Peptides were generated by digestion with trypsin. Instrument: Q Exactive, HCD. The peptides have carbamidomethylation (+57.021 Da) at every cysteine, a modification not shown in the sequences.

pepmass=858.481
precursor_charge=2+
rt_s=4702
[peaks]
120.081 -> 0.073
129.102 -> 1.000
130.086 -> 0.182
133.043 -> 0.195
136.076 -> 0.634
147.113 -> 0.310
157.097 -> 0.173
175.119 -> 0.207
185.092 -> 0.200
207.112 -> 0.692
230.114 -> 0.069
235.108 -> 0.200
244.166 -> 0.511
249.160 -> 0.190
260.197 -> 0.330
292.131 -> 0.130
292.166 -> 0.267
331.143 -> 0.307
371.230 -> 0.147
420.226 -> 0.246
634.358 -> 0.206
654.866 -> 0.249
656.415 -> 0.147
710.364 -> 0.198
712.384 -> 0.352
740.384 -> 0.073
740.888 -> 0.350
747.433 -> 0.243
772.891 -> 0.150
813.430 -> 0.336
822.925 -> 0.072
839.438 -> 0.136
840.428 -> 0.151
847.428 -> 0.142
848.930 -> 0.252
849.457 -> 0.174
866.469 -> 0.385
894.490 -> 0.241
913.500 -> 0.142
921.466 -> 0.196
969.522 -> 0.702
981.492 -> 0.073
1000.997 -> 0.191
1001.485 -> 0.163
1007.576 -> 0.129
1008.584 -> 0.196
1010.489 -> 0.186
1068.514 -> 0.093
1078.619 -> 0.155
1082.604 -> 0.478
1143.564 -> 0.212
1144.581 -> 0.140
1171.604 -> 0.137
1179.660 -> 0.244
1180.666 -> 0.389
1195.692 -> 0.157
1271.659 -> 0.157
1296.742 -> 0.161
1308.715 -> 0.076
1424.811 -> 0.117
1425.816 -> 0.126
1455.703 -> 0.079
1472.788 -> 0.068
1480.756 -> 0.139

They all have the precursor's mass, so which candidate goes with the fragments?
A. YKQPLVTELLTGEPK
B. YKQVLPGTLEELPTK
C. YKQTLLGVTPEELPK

Which one? C, YKQTLLGVTPEELPK. Matched b and y fragment ions: 7 for A, 5 for B and 14 for C.

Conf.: 99%
Interpreted peaks: {"129.102": "y1-H2O", "130.086": "y1-NH3", "136.076": "imm Y", "147.113": "y1", "244.166": "y2", "292.166": "b2", "371.230": "int LGVT", "420.226": "b3", "634.358": "b5", "712.384": "y6", "747.433": "b6", "813.430": "y7", "894.490": "y8-H2O", "969.522": "y9", "1082.604": "y10", "1195.692": "y11", "1296.742": "y12", "1424.811": "y13", "1425.816": "y13 13C", "1472.788": "b13"}